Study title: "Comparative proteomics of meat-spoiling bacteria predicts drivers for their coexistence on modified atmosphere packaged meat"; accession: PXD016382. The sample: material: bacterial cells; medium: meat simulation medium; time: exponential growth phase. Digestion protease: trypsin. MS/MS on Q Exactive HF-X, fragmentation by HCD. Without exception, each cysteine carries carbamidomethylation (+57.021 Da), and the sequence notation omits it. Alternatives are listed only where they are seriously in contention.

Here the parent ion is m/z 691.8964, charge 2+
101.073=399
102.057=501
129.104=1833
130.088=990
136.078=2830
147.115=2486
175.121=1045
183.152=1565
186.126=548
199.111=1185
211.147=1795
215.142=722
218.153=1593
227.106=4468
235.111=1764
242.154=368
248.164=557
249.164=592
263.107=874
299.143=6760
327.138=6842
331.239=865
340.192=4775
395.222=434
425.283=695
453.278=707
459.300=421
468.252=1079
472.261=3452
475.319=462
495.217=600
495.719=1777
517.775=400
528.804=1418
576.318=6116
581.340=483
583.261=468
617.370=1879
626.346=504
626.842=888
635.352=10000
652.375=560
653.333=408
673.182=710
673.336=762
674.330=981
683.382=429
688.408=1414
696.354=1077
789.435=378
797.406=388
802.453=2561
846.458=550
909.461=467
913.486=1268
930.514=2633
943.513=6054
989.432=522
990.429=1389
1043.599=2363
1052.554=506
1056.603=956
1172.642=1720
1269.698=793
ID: IPEIQNAGTQLAK
Confidence in the match: 99%
Modifications: none
Monoisotopic mass: 1381.7565 Da
Error: +15.7 ppm
Explained intensity: 51%
Cleavages seen: 11 of 12
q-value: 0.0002
Neutral mass: 1381.778 Da
Residues whose order the peaks leave open: G8-T9
Ion assignments:
ion	m/z
imm Q	101.073
imm E	102.057
y1-H2O	129.104
y1-NH3	130.088
y1	147.115
a2	183.152
PE-CO internal	199.111
b2	211.147
y2	218.153
PE internal	227.106
IQ internal	242.154
y3	331.239
b3	340.192
a4	425.283
b4	453.278
y4	459.300
PEIQ internal	468.252
b5	581.340
y6	617.370
y12-H2O²⁺	626.346
y12-NH3²⁺	626.842
y12²⁺	635.352
PEIQNA internal	653.333
prec-NH3²⁺	683.382
y7	688.408
y8	802.453
y9-NH3	913.486
y9	930.514
y10	1043.599
b10	1052.554
y11	1172.642
y12	1269.698